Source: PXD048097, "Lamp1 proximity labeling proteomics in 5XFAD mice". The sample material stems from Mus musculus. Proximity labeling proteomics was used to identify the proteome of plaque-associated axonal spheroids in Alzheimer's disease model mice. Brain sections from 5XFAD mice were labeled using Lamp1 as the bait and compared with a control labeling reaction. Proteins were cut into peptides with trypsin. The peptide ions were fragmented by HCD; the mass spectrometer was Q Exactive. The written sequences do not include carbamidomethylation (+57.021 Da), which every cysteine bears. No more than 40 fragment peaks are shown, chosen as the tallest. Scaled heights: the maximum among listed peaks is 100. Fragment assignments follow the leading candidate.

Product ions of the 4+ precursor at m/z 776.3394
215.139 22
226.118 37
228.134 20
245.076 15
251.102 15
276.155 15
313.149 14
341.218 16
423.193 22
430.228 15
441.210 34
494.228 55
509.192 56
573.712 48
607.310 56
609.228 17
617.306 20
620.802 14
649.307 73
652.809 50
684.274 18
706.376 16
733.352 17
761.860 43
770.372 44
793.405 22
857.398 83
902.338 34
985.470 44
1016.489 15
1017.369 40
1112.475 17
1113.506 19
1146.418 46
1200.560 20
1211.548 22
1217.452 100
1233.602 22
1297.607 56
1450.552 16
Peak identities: y2 = 276.155, y3 = 423.193, y4 = 494.228, y5 = 607.310, y6 = 770.372, y7 = 857.398, y8 = 985.470, y9 = 1113.506, y10 = 1200.560, y11 = 1297.607, y11^2+ = 649.307, y13^2+ = 733.352, y14^2+ = 761.860, b6 = 684.274, b8 = 902.338, b9 = 1017.369, b9^2+ = 509.192, b10 = 1146.418, b10^2+ = 573.712, b11 = 1217.452, b11^2+ = 609.228, y4-CH4SO = 430.228, y6-CH4SO = 706.376, y7-CH4SO = 793.405, y11-CH4SO = 1233.602, y11-CH4SO^2+ = 617.306, internal GPA = 226.118, internal DE = 245.076, internal YS = 251.102, internal PSQ = 313.149, internal PSQQ = 441.210
Proposed peptide: NSMHVDM[+15.9949]ADEAYSIGPAPSQQSYLAM[+15.9949]EK (strong) or NSM[+15.9949]HVDMADEAYSIGPAPSQQSYLAM[+15.9949]EK (very weak)
These differ only in where the modification sits.
Intensity explained: 85%
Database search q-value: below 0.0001